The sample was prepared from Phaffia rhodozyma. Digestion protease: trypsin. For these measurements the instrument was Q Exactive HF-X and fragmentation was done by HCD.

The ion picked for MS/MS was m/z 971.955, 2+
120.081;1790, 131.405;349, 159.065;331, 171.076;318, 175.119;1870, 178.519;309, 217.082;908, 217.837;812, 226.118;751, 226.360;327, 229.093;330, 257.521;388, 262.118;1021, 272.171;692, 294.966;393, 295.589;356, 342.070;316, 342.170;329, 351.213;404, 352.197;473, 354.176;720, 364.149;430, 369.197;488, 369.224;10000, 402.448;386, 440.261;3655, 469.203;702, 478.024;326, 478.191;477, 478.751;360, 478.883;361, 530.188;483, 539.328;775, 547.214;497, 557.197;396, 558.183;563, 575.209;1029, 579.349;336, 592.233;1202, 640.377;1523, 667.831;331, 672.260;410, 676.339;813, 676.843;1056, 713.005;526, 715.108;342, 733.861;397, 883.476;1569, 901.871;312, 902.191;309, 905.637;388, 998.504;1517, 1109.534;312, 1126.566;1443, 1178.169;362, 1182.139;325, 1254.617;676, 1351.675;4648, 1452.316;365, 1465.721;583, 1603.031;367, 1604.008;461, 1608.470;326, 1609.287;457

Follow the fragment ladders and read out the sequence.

Neutral precursor mass: 1941.895 Da, from m/z 971.955 at charge 2+.

Reading from the C-terminal end, the y series starts at water plus a proton (19.018):
y1 175.119: +156.101 = R
y2 272.171: +97.052 = P
y3 369.224: +97.053 = P
y4 440.261: +71.037 = A
y5 539.328: +99.067 = V
y6 640.377: +101.049 = T
y8 883.476: +243.099 = a gap consistent with D + Q, or E + N, or G + W
y9 998.504: +115.028 = D
y10 1126.566: +128.062 = Q
y11 1254.617: +128.051 = Q
y12 1351.675: +97.058 = P
y13 1465.721: +114.046 = N
MH+ exceeds the last y ion by 477.18, corresponding to a stretch that the mass alone does not identify

With a proton (1.007) as the starting point, the b ladder from the N-terminus reads:
b2 217.082: +216.075 = a gap consistent with D + T, or E + S
b3 364.149: +147.067 = F
b4 478.191: +114.042 = N
b5 592.233: +114.042 = N

So far the sequence reads [gap 216.075]FNNPQQD[gap 243.099]TVAPPR, with masses in place of the unread parts.

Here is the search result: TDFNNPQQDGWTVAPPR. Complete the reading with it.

Gap 216.075 -> TD (216.075)
Gap 243.099 -> GW (243.101)
The whole peptide comes to 1941.897 Da, against 1941.895 measured.

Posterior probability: 99%
Explained peaks: y1 at 175.12, y2 at 272.17, y3 at 369.22, y4 at 440.26, y5 at 539.33, y6 at 640.38, y8 at 883.48, y9 at 998.50, y10 at 1126.57, y11 at 1254.62, y12 at 1351.68, y12(2+) at 676.34, y13 at 1465.72, b2 at 217.08, b3 at 364.15, b4 at 478.19, b5 at 592.23, y3-H2O at 351.21, y3-NH3 at 352.20, y10-NH3 at 1109.53, y12-NH3(2+) at 667.83, b5-NH3 at 575.21, b6-NH3 at 672.26, internal PQ at 226.12, internal NN at 229.09, internal FN at 262.12, internal PQQ at 354.18, internal PQQD at 469.20, F immonium at 120.08, y12(2+) isotope at 676.84